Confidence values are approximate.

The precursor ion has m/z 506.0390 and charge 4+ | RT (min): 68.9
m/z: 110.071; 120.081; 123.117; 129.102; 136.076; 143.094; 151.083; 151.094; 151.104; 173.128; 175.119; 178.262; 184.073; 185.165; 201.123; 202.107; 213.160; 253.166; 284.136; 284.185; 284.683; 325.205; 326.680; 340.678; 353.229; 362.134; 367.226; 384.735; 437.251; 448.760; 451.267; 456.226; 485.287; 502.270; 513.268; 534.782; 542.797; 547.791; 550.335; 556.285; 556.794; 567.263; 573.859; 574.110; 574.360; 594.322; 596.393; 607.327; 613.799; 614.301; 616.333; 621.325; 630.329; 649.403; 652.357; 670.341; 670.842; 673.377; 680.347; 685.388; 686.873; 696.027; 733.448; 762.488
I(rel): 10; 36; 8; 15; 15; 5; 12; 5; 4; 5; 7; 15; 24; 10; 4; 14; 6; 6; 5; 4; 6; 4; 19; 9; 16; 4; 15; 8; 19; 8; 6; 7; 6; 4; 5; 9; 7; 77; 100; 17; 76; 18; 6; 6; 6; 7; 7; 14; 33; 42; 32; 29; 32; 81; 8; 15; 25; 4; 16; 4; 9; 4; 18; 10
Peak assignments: 437.251 is y3 +RYV; 550.335 is y4 +I; 649.403 is y5 +V; 325.205 is y5(2+); 762.488 is y6 +L; 213.160 is b2 +IV; 596.393 is b5 +RNL; 733.448 is b6 +H; 367.226 is b6(2+); 448.760 is b7(2+) +Y; 556.794 is b9(2+) +DT; 630.329 is b10(2+) +F; 686.873 is b11(2+) +L; 547.791 is b9-18(2+); 621.325 is b10-18(2+); 185.165 is a2; 110.071 is Imm-H; 120.081 is Imm-F; 136.076 is Imm-Y
Peptide matches:
1. IVRNLHYDTFLVIRYV	0.99
Error: +0.5 ppm | Intensity explained: 53% | Backbone bonds with an ion: 9 of 15 | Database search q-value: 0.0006 | Protein: VIP36-like protein (LMAN2L, Q9H0V9) | Protein positions: 203-218 | Taxon: Homo sapiens

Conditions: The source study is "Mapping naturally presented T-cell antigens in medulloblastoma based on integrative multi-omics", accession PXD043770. Species: Homo sapiens. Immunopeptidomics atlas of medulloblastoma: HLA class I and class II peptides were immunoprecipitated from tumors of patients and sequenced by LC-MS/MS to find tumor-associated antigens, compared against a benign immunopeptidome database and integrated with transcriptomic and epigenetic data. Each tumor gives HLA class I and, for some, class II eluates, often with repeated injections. Sample details: material: brain tumor tissue; clinical group: medulloblastoma; extract: HLA class II immunoprecipitation (Tü39 and L243). Sample preparation did not include digestion with a protease. MS/MS on Orbitrap Fusion Lumos, fragmentation by HCD.